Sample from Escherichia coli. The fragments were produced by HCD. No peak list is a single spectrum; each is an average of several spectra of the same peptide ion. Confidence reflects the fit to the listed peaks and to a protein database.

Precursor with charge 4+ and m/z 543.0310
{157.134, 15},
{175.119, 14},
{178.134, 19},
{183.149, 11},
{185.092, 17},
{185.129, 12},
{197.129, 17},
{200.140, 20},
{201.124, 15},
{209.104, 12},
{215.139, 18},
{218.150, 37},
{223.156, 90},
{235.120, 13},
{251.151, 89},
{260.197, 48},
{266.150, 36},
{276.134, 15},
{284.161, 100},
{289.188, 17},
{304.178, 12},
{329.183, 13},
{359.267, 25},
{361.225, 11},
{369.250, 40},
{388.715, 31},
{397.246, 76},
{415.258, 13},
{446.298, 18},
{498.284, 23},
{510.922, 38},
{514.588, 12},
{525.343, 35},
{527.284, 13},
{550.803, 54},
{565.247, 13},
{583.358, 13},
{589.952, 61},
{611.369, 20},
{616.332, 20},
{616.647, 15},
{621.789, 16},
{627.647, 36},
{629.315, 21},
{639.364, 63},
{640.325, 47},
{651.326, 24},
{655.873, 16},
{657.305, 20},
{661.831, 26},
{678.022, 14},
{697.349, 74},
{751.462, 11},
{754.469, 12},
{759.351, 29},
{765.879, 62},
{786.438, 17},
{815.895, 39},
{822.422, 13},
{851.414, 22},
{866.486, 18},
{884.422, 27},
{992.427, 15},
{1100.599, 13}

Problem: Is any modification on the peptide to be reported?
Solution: Yes - carbamidomethylation on C9.

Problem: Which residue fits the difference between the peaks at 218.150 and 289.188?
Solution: Taking the difference yields 71.038, in agreement with alanine (A), residue mass 71.037.

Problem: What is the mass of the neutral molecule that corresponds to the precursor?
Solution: Evaluating 4 × (m/z − 1.00728) gives 2168.095 Da.

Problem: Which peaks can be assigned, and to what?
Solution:
* 218.150 = y2
* 289.188 = y3
* 661.831 = y11++
* 697.349 = y12++
* 765.879 = y13++
* 510.922 = y13+++
* 822.422 = y14++
* 616.647 = y16+++
* 640.325 = y17+++
* 678.022 = y18+++
* 251.151 = b2
* 639.364 = b6
* 388.715 = b7++
* 514.588 = b13+++
* 884.422 = b15++
* 589.952 = b15+++
* 627.647 = b16+++
* 651.326 = b17+++
* 200.140 = y2-H2O
* 201.124 = y2-NH3
* 304.178 = b3-H2O
* 223.156 = a2
* 611.369 = a6
* 157.134 = int LA-CO
* 185.129 = int LA
* 209.104 = int HA
* 276.134 = int AGF

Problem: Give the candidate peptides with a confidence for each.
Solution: HLAGFIHAC(cam)YSRQPELAAK (high)